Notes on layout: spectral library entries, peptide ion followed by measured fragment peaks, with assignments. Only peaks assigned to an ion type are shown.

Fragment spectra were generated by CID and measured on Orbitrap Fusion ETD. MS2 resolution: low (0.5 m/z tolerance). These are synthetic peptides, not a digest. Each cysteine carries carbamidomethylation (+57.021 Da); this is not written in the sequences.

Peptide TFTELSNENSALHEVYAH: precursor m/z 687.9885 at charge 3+
221.11:7 a2
249.14:5 b2
570.97:4 y10 2+
574.32:7 b5-H2O
575.32:3 b5-H2O M+1
592.38:5 b5
599.53:47 y16-H2O 3+
605.46:11 y16 3+
635.37:5 y11 2+
661.32:4 b6-H2O
679.46:11 b6
736.03:45 y13 2+
755.31:3 y6
787.54:3 b14 2+
792.56:33 y14 2+
857.09:20 y15 2+
907.66:100 y16 2+
Certainty: very strong

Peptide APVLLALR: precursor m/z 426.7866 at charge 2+
141.03:10 a2
169.04:27 b2
175.06:6 y1
240.14:5 a3
268.13:30 b3
288.24:15 y2
342.66:13 y6 2+
353.21:16 a4
359.19:56 y3
360.19:6 y3 M+1
381.22:42 b4
382.21:7 b4 M+1
391.23:100 y7 2+
417.97:16 precursor-H2O 2+
466.37:8 a5
472.28:90 y4
473.33:16 y4 M+1
494.29:32 b5
495.33:6 b5 M+1
565.43:11 b6
585.40:90 y5
586.38:16 y5 M+1
678.43:6 b7
684.44:67 y6
685.43:14 y6 M+1
Certainty: very strong